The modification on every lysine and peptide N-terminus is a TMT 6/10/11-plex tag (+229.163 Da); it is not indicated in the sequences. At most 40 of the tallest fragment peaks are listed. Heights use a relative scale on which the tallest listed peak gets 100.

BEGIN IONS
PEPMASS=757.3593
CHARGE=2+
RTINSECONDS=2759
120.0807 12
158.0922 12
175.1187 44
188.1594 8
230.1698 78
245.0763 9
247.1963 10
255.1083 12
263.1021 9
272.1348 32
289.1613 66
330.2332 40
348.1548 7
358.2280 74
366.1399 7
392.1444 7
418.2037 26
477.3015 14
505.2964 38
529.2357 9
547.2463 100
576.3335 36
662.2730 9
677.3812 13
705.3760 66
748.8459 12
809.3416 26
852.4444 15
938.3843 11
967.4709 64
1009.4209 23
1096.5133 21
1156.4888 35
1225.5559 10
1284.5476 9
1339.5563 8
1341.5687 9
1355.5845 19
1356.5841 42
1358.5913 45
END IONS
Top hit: QFAEFDEENR 99%
Modifications: only the fixed ones | Formula: C63[13C]4H97N16[15N]O23 | Calculated monoisotopic mass: 1512.7048 Da | Backbone bonds with an ion: 9 of 9 | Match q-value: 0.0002 | Neutral mass: 1512.704 Da | Order not fixed by the main ion series: none
Peak assignments: [(175.12, "y1"), (289.16, "y2"), (418.20, "y3"), (547.25, "y4"), (662.27, "y5"), (809.34, "y6"), (938.38, "y7"), (1009.42, "y8"), (1156.49, "y9"), (358.23, "b1"), (505.30, "b2"), (576.33, "b3"), (705.38, "b4"), (852.44, "b5"), (967.47, "b6"), (1096.51, "b7"), (1225.56, "b8"), (158.09, "y1-NH3"), (272.13, "y2-NH3"), (529.24, "y4-H2O"), (330.23, "a1"), (477.30, "a2"), (677.38, "a4"), (748.85, "precursor-NH3++"), (245.08, "internal-DE"), (263.10, "internal-FD"), (348.15, "internal-FAE"), (392.14, "internal-EFD"), (120.08, "imm(F)"), (230.17, "tag ion")]

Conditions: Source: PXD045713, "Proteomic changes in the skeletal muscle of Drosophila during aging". Sample species: Drosophila melanogaster. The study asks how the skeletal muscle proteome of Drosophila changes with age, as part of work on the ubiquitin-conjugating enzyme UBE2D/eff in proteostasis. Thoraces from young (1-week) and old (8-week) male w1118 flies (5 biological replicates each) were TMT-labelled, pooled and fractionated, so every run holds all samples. Sample details: run type: fraction series; strain: w1118; material: thorax (skeletal muscle), male; mixed conditions: age 1 week and 8 weeks; fraction: 1. Proteins were digested with trypsin. Run on Orbitrap Fusion, fragmented with HCD.